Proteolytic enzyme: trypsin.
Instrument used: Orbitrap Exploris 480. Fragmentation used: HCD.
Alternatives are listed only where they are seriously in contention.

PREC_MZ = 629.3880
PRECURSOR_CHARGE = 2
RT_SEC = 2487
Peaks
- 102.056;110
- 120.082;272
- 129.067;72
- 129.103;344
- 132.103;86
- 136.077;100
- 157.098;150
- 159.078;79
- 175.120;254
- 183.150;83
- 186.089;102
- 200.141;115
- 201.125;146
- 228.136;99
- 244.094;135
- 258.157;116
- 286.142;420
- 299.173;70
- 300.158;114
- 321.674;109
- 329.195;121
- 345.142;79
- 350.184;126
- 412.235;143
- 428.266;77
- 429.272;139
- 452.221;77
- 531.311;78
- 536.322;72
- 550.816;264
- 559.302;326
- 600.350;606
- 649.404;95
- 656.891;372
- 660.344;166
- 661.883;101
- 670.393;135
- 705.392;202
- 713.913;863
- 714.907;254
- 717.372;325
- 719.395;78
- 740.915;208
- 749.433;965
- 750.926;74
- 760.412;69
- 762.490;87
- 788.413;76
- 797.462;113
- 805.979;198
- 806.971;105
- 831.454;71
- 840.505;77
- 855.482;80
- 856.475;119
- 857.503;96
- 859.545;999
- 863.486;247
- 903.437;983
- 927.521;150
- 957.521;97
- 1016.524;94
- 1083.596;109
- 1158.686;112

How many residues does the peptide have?
11 amino acid residues.

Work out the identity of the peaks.
175.120 is y1 +R, 536.322 is y4 +FTI, 649.404 is y5 +L, 762.490 is y6 +L, 859.545 is y7 +P, 1158.686 is y10 +GEL, 157.098 is b2 +VG, 286.142 is b3 +E, 129.103 is a2, 300.158 is internal GEL, 102.056 is imm. E, 120.082 is imm. F

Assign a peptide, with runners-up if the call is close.
VGELPLLFTIR
Conf.: 0.99
Probably co-isolated: RTPGFTGADLANLVNEAALLSARR/4 at m/z 629.10, with 258.157 is b2, 412.235 is b4, 559.302 is b5, 717.372 is b7, 788.413 is b8, 903.437 is b9, 1016.524 is b10